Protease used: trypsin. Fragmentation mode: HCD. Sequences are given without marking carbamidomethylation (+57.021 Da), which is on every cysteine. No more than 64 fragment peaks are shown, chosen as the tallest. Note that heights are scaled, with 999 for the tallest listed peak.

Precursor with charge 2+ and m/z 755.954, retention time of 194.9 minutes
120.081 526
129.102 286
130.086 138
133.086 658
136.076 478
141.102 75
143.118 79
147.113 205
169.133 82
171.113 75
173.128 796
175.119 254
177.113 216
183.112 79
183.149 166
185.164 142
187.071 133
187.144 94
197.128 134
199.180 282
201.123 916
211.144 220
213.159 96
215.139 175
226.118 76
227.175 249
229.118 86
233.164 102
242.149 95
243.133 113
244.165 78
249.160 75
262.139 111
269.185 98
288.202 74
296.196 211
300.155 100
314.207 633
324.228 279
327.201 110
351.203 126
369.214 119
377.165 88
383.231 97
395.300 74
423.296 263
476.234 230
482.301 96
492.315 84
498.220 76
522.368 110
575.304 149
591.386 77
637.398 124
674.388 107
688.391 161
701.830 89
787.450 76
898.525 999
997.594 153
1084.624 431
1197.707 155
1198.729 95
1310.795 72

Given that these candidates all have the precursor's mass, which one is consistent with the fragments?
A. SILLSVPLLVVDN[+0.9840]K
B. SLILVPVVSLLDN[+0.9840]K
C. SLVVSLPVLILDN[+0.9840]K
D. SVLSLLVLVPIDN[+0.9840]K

Select A (SILLSVPLLVVDN[+0.9840]K).

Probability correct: 99%
Peak annotations:
ion	m/z
y1-H2O	129.102
y1-NH3	130.086
y1	147.113
internal VP-CO	169.133
a2	173.128
b2-H2O	183.112
internal PL-CO	183.149
internal LV-CO	185.164
internal VP	197.128
internal IL-CO	199.180
b2	201.123
internal PL	211.144
internal LV	213.159
internal IL	227.175
y2	262.139
b3-H2O	296.196
b3	314.207
internal PLL	324.228
y3	377.165
internal VPLL	423.296
y4	476.234
internal PLLVV	522.368
y5	575.304
y6	688.391
y8	898.525
y9	997.594
y10	1084.624
y11	1197.707
y12	1310.795